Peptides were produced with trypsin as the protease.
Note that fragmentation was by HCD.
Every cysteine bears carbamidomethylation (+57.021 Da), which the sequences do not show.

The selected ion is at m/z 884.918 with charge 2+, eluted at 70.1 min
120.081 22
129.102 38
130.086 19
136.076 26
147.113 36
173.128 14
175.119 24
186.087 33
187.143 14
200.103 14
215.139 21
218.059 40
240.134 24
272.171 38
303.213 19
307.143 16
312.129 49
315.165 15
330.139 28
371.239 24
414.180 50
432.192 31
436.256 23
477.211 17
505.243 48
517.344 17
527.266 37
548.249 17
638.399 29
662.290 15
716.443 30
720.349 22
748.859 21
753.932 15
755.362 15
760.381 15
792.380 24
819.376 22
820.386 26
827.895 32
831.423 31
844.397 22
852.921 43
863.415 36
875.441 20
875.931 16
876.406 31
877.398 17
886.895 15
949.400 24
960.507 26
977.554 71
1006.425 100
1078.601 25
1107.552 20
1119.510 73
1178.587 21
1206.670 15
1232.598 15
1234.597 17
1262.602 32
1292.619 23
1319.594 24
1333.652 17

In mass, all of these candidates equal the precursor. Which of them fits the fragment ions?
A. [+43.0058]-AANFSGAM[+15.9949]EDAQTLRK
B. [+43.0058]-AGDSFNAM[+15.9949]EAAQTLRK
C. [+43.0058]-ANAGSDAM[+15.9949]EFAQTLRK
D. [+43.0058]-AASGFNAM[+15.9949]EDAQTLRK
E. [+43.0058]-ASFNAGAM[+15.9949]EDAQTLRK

Option D. Ion matches (b and y): 11 for A, 5 for B, 5 for C, 16 for D and 9 for E.

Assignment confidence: 90%
Peak identities: 147.113 y1, 303.213 y2, 517.344 y4, 716.443 y6, 960.507 y8, 1107.552 y9, 1178.587 y10, 1292.619 y11, 720.349 y12(2+), 748.859 y13(2+), 792.380 y14(2+), 827.895 y15(2+), 186.087 b2, 330.139 b4, 477.211 b5, 662.290 b7, 129.102 y1-H2O, 130.086 y1-NH3, 760.381 y14-CH4SO(2+), 819.376 y15-NH3(2+), 312.129 b4-H2O, 852.921 precursor-CH4SO(2+), 876.406 precursor-NH3(2+), 371.239 int. TLR, 120.081 immonium F